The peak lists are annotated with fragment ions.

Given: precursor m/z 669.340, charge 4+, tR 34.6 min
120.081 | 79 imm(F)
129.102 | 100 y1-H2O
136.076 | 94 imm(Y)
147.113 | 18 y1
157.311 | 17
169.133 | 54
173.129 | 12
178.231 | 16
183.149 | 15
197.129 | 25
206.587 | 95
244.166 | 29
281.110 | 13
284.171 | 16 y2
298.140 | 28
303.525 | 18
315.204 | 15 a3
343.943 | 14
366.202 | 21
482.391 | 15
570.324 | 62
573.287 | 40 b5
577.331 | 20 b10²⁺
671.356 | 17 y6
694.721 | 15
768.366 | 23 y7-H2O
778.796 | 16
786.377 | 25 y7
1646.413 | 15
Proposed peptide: KDVTEPIEKIPVFDNYDTNTAHK
Confidence: 90%
Could also be: none found
Modifications: none; Intensity explained: 48%; Bond coverage: 6 of 22; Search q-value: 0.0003; Source protein: S-layer protein (PFDSM3638_07005, A0A5C0XQN4); Position in protein: 89-111; Precursor neutral mass: 2673.331 Da; Order not shown by the fragments: K1-E5, P6-I10, P11-Y16, T18-A21

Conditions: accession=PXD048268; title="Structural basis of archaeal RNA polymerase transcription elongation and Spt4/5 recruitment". The biological material was derived from Pyrococcus furiosus. Sample details: strain: HisOnly; material: His-tag affinity eluate from cell lysate; genotype: plasmid expressing 6xHis-tag only; treatment: pulldown bait: His-tag only (control); time: 12 hours growth; medium: half-strength SME with yeast extract, peptone, pyruvate; setting: 95 °C, anaerobic. The peptides come from proteins digested with trypsin. Measured on Q Exactive HF.